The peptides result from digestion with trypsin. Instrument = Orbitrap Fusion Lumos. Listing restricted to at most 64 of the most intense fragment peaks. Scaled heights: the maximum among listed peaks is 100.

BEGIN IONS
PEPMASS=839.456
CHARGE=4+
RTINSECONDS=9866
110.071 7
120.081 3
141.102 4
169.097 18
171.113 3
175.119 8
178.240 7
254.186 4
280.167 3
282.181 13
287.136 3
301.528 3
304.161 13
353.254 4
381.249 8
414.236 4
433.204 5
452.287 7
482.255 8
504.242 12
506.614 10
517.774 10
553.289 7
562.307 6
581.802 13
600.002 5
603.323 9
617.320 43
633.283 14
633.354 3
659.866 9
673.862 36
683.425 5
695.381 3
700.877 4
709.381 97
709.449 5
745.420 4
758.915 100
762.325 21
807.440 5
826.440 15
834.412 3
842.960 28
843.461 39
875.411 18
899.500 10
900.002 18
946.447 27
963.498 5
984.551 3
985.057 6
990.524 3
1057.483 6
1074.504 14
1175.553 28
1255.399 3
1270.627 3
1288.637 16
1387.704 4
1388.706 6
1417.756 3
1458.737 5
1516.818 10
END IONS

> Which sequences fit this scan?
RDELLAQHAAGALAVPALVAVLTQAIEEAEER, high, 99%

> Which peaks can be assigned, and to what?
imm H = 110.071; int. PA-28 = 141.102; int. PA = 169.097; int. AV = 171.113; y1 = 175.119; int. PAL = 282.181; y2-17 = 287.136; y2 = 304.161; int. LAVP = 381.249; int. LTQA = 414.236; y3 = 433.204; int. PALVA = 452.287; b8^2+ = 482.255; y4 = 504.242; b9^2+ = 517.774; b10^2+ = 553.289; b17^3+ = 562.307; b11^2+ = 581.802; b18^3+ = 600.002; b12^2+ = 617.320; y5 = 633.283; b13^2+ = 673.862; b14^2+ = 709.381; b15^2+ = 758.915; y6 = 762.325; b16^2+ = 807.440; b7 = 826.440; b17^2+ = 842.960; b17^2+ 13C = 843.461; y7 = 875.411; b18^2+ = 899.500; b18^2+ 13C = 900.002; y8 = 946.447; b8 = 963.498; b20^2+ = 984.551; b20^2+ 13C = 985.057; y9-17 = 1057.483; y9 = 1074.504; y10 = 1175.553; y11-18 = 1270.627; y11 = 1288.637; y12 = 1387.704; y12 13C = 1388.706; b14 = 1417.756; y13 = 1458.737; b15 = 1516.818

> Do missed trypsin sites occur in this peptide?
missed=1; after R1.